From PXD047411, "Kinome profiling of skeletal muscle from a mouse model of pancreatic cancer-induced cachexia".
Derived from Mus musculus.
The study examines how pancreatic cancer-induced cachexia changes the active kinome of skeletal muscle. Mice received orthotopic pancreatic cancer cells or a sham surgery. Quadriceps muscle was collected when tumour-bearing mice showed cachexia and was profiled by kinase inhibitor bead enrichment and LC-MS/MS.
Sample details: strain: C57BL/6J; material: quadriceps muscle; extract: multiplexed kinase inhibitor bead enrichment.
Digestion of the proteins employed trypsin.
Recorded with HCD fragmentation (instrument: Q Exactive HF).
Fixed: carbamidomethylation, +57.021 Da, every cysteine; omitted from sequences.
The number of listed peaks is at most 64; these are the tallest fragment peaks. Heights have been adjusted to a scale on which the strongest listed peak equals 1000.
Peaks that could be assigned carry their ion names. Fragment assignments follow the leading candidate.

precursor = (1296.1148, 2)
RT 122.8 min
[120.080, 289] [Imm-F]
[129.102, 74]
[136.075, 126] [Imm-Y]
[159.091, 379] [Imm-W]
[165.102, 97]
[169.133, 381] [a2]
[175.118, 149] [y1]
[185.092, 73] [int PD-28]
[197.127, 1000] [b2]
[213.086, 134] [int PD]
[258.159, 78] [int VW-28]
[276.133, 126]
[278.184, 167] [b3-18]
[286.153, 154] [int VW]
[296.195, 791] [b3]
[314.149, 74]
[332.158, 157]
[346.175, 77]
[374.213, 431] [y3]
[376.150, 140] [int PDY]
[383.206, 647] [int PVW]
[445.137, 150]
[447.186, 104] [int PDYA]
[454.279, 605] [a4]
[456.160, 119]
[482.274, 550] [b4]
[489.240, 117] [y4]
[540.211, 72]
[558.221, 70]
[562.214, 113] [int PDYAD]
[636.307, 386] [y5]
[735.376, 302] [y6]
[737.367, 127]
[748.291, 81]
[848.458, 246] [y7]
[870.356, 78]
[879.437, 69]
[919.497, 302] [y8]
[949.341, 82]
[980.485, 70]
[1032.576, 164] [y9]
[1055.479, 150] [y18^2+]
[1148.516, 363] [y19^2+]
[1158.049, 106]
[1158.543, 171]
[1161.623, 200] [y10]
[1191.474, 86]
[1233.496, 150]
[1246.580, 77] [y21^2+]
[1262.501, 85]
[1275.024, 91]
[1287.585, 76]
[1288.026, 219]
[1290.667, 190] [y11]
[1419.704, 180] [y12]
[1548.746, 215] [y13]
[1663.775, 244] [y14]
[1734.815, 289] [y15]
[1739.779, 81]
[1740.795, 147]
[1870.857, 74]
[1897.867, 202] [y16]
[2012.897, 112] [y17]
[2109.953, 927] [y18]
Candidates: {"VPVWPDYADEEEELALVFDQAR": 0.99}
Elemental formula: C118H171N27O39 | Precursor error: -3.0 ppm | Explained intensity: 80% | Cleavages seen: 20 of 21 | From protein: Isoform 3 of Titin (Ttn, A2ASS6-3) | Residues: 4005-4026 | Residues whose order the peaks leave open: Q20-A21